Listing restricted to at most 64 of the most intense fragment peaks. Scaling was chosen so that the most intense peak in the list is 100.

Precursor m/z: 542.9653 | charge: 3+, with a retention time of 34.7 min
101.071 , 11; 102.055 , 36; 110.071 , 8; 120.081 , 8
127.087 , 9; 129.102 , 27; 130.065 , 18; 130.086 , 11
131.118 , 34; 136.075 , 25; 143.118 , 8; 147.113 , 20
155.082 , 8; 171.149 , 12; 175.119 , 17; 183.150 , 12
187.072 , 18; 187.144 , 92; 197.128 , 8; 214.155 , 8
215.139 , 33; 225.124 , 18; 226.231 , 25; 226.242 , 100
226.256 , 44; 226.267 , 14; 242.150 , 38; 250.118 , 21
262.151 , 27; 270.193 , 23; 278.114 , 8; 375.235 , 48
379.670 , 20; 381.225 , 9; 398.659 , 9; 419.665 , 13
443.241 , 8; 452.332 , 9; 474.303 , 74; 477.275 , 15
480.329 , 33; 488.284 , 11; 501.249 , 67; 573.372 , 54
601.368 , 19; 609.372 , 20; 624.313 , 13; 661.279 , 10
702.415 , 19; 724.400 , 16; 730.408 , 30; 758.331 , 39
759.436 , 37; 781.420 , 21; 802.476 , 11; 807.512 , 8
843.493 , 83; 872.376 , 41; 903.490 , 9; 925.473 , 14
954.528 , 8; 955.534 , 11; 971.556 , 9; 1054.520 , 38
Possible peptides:
  RIPIEDGSGEVVLSR: 0.99
Mods: none
Mass error: +0.2 ppm
Share of listed intensity explained: 37%
Bond coverage: 12 of 14
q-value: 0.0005
From protein: Complement C3 (C3, P01024)
Protein positions: 290-304
Organism: Homo sapiens
Neutral mass: 1625.874 Da
Order not shown by the fragments: R1-I2, P3-I4
Peaks accounted for:
101.071 , 11 "n/a"; 102.055 , 36 "E immonium"; 110.071 , 8 "n/a"; 120.081 , 8 "n/a"
127.087 , 9 "b2-NH3^2+"; 129.102 , 27 "n/a"; 130.065 , 18 "n/a"; 130.086 , 11 "n/a"
131.118 , 34 "n/a"; 136.075 , 25 "n/a"; 143.118 , 8 "n/a"; 147.113 , 20 "n/a"
155.082 , 8 "n/a"; 171.149 , 12 "n/a"; 175.119 , 17 "y1"; 183.150 , 12 "n/a"
187.072 , 18 "n/a"; 187.144 , 92 "n/a"; 197.128 , 8 "n/a"; 214.155 , 8 "n/a"
215.139 , 33 "n/a"; 225.124 , 18 "n/a"; 226.231 , 25 "n/a"; 226.242 , 100 "n/a"
226.256 , 44 "n/a"; 226.267 , 14 "n/a"; 242.150 , 38 "n/a"; 250.118 , 21 "n/a"
262.151 , 27 "y2"; 270.193 , 23 "b2"; 278.114 , 8 "n/a"; 375.235 , 48 "y3"
379.670 , 20 "n/a"; 381.225 , 9 "n/a"; 398.659 , 9 "n/a"; 419.665 , 13 "n/a"
443.241 , 8 "y9-H2O^2+"; 452.332 , 9 "a4"; 474.303 , 74 "y4"; 477.275 , 15 "n/a"
480.329 , 33 "b4"; 488.284 , 11 "n/a"; 501.249 , 67 "y10-NH3^2+"; 573.372 , 54 "y5"
601.368 , 19 "n/a"; 609.372 , 20 "b5"; 624.313 , 13 "n/a"; 661.279 , 10 "n/a"
702.415 , 19 "y6"; 724.400 , 16 "b6"; 730.408 , 30 "n/a"; 758.331 , 39 "n/a"
759.436 , 37 "y7"; 781.420 , 21 "b7"; 802.476 , 11 "n/a"; 807.512 , 8 "n/a"
843.493 , 83 "n/a"; 872.376 , 41 "n/a"; 903.490 , 9 "y9"; 925.473 , 14 "b9"
954.528 , 8 "n/a"; 955.534 , 11 "n/a"; 971.556 , 9 "n/a"; 1054.520 , 38 "b10"

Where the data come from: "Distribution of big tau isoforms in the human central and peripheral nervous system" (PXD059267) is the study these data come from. In terms of species, the sample is from Homo sapiens. Digestion enzyme: trypsin. Acquisition: HCD on Orbitrap Exploris 480.